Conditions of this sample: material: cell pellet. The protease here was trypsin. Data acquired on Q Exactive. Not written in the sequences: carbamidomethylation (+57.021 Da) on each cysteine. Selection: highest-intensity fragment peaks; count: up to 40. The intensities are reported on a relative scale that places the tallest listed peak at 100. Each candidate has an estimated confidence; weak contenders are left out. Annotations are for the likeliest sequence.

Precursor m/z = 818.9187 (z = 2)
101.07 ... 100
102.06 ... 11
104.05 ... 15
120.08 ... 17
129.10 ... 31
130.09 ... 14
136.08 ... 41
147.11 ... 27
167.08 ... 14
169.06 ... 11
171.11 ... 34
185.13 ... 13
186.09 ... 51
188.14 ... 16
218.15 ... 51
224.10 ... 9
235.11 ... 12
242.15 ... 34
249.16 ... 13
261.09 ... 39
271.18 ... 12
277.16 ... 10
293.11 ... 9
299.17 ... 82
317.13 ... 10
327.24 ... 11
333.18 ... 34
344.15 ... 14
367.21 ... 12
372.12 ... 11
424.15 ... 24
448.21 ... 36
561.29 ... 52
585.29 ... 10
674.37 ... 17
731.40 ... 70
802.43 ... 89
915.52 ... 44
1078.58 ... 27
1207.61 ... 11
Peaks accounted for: 101.07 immonium Q, 102.06 immonium E, 104.05 immonium M, 129.10 y1-H2O, 130.09 y1-NH3, 136.08 immonium Y, 147.11 y1, 171.11 b2, 185.13 internal-LA, 186.09 internal-GQ, 218.15 y2, 242.15 internal-LAG, 249.16 internal-YL-CO, 261.09 internal-ME, 271.18 a3, 277.16 internal-YL, 293.11 internal-EY, 299.17 b3, 317.13 internal-GQM, 333.18 y3, 344.15 internal-LDD, 424.15 internal-MEY, 448.21 y4, 561.29 y5, 674.37 y6, 731.40 y7, 802.43 y8, 915.52 y9, 1078.58 y10
Hits:
#1 IGQMEYLAGLLDDAK (confidence 99%)
PTMs: none; Theoretical neutral mass: 1635.8178 Da; Mass error: +3.1 ppm; Matched intensity: 88%; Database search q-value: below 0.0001; Measured neutral mass: 1635.823 Da